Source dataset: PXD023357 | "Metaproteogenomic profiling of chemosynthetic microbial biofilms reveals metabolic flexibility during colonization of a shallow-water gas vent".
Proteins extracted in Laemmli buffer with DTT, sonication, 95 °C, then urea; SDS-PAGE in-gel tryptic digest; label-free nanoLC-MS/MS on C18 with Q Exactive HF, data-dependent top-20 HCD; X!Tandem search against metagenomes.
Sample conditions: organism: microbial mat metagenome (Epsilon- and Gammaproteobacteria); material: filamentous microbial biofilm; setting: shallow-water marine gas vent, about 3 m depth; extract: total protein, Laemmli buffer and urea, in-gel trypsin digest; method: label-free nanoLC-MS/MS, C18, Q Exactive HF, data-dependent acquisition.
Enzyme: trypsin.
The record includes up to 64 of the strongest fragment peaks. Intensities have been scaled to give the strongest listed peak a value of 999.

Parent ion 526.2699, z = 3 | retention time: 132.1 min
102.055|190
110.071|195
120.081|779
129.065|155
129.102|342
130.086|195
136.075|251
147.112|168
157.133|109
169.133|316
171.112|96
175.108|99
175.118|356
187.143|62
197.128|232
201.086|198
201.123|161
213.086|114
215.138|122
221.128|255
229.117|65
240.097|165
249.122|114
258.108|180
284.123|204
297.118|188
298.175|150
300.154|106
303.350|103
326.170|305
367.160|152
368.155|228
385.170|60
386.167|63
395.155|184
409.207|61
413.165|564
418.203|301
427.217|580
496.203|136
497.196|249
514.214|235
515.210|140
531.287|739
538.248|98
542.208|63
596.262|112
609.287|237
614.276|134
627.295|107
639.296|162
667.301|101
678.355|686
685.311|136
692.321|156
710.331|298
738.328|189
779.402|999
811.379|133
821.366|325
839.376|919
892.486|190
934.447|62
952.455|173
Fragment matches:
175.12 → y1 +R
418.20 → y3 +NE
531.29 → y4 +L
678.36 → y5 +F
779.40 → y6 +T
892.49 → y7 +I
258.11 → b2 +EQ
386.17 → b4 +GA
515.21 → b5 +E
614.28 → b6 +V
685.31 → b7 +A
240.10 → b2-18
297.12 → b3-18
368.16 → b4-18
497.20 → b5-18
596.26 → b6-18
667.30 → b7-18
102.06 → a1
300.15 → internal AEV
120.08 → immonium F
Peptide: EQGAEVAITFLNER 99%
Modifications: none
Formula: C68H109N19O24
Theoretical neutral mass: 1575.7893 Da
Error: -0.9 ppm
Cleavages seen: 10 of 13
Observed mass: 1575.788 Da
Order not fixed by the main ion series: E1-Q2, G3-A4, N12-E13